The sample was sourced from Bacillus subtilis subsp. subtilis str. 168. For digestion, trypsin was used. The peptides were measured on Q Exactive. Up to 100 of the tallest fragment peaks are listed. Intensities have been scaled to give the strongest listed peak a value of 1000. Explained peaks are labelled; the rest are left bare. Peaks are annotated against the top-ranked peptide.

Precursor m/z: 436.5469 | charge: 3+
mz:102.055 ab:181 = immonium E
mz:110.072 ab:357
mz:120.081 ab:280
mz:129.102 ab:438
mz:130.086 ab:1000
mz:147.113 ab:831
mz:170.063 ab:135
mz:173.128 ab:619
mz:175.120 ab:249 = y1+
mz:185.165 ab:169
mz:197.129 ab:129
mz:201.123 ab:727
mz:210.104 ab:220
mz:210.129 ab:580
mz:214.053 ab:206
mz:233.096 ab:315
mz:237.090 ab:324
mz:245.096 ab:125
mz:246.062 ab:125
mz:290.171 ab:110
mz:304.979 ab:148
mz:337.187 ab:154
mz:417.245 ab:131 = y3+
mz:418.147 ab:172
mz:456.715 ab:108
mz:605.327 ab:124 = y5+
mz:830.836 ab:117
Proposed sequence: TTPM[Oxidation]ANASTIER, fairly high
Formula: C52H90N16O21S
Error: +0.1 ppm
Bond coverage: 3 of 11
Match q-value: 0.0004
Protein: Large ribosomal subunit protein uL13 (rplM, P70974)
Protein's organism: Bacillus subtilis
Measured neutral mass: 1306.619 Da
Stretches of unproven order: T1-A7, S8-T9, I10-E11